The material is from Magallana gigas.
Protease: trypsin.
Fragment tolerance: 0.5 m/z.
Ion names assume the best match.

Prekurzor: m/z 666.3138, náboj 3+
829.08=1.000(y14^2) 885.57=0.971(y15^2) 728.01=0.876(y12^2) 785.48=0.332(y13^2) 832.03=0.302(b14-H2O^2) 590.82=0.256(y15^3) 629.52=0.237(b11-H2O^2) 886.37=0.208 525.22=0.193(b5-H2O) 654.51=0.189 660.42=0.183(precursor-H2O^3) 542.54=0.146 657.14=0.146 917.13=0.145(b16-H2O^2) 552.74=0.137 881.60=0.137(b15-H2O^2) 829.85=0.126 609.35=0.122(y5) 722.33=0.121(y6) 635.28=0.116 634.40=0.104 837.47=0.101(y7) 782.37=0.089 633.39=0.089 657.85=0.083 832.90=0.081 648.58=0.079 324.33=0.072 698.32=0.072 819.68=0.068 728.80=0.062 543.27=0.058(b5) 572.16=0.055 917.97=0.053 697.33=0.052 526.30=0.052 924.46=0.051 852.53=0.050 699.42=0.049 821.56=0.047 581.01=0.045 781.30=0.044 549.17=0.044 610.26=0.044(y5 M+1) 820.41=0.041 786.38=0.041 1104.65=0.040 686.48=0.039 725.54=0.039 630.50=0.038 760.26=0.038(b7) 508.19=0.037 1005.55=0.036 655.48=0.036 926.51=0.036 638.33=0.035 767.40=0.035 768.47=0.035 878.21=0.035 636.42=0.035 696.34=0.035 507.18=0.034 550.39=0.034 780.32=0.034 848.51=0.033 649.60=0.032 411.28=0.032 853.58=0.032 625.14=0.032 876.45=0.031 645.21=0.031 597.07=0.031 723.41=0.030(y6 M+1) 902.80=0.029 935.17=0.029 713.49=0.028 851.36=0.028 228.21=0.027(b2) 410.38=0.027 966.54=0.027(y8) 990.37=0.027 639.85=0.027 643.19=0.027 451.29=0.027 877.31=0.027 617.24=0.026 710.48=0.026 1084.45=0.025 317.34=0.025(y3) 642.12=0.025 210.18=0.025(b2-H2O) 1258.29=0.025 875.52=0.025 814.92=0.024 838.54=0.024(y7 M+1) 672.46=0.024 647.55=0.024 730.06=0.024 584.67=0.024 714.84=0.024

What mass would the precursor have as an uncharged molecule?
Computed: 1995.920 Da. Method: (m/z − 1.00728) × 3.

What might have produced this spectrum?
QVISDGC[+57.0215]RDEDLYEVAK (confident, 99%)

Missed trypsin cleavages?
Total missed: 1 (after R8).